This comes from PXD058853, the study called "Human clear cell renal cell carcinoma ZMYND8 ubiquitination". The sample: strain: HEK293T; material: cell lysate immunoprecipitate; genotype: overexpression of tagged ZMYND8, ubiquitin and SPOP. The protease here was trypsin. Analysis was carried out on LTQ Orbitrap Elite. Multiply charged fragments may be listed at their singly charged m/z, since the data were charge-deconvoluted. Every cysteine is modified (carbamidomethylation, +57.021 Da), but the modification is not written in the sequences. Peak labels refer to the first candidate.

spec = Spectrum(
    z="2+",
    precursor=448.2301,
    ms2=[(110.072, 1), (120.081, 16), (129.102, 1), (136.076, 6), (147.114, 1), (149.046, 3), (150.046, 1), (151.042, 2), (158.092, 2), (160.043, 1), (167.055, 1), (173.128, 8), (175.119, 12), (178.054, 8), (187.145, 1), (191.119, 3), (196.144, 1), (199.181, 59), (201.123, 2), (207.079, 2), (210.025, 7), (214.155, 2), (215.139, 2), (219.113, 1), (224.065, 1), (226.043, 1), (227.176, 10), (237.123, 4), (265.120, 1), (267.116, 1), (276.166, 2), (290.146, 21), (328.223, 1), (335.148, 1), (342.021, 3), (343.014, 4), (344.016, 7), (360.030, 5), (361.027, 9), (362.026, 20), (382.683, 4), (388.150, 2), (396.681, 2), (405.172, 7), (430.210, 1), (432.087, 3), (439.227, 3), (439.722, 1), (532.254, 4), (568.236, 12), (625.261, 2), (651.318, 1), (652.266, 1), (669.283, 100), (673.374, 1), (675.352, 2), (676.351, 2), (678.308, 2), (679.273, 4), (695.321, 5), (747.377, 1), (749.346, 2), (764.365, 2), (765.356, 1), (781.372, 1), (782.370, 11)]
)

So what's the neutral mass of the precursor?
894.446 Da = 2 × (m/z − 1.00728).

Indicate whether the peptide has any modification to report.
None.

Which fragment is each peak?
669.283 is y5; 199.181 is a2; 290.146 is y2; 568.236 is y4; 175.119 is y1; 782.370 is y6; 227.176 is b2; 405.172 is y3; 136.076 is immonium Y; 237.123 is internal TY-CO; 382.683 is y6-H2O(2+); 439.227 is precursor-H2O(2+); 215.139 is internal IT; 158.092 is y1-NH3; 388.150 is y3-NH3; 328.223 is b3; 335.148 is y5(2+); 187.145 is internal IT-CO; 265.120 is internal TY

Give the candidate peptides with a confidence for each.
LITYDDR
Confidence: secure
Not ruled out: none

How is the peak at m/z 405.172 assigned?
The signal at m/z 405.172 corresponds to y3, namely the last 3 residues (DDR), charge 1+.

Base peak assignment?
The peak at m/z 669.283 is y5: the last 5 residues (TYDDR), charge 1+.

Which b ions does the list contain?
b2 and b3.